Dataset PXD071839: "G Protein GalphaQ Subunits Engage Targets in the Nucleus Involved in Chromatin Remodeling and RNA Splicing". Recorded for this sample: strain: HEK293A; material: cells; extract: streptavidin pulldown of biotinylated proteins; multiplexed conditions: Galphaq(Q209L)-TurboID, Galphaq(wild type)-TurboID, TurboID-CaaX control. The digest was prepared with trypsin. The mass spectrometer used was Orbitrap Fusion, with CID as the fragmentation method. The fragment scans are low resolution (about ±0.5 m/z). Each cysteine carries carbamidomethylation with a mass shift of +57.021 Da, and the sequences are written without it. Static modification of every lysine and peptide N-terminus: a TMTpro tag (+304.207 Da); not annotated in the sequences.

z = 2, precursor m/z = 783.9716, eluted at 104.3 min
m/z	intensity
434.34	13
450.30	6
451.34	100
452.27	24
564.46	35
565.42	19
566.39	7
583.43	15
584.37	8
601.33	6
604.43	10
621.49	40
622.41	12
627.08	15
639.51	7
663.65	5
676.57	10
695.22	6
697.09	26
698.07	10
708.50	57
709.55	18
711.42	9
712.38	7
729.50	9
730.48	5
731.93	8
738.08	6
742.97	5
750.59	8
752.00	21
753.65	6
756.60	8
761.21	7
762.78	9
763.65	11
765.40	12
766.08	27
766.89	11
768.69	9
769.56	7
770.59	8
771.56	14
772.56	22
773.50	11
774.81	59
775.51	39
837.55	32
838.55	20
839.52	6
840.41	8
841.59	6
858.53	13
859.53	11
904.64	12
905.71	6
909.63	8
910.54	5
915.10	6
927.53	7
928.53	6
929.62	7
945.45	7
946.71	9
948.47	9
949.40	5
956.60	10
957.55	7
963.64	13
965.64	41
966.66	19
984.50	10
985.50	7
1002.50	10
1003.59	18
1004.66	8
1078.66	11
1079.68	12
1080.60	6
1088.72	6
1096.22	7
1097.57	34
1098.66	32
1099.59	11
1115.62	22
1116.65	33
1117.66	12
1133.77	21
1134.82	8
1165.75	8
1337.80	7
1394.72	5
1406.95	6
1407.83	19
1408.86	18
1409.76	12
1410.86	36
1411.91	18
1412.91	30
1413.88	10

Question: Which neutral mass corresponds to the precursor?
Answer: Applying (m/z − 1.00728) × 2 yields 1565.929 Da.

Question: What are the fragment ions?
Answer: 451.34 = y1; 564.46 = y2; 663.65 = y3; 963.64 = y6; 1133.77 = y8; 434.34 = b1; 604.43 = b3; 904.64 = b6; 1003.59 = b7; 1116.65 = b8; 1088.72 = a8; 774.81 = precursor-18^2; 452.27 = y1 M+1; 905.71 = b6 M+1; 1004.66 = b7 M+1; 1117.66 = b8 M+1; 1134.82 = y8 M+1

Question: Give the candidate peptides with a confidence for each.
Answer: {"EGLGNEVLK": "95%"}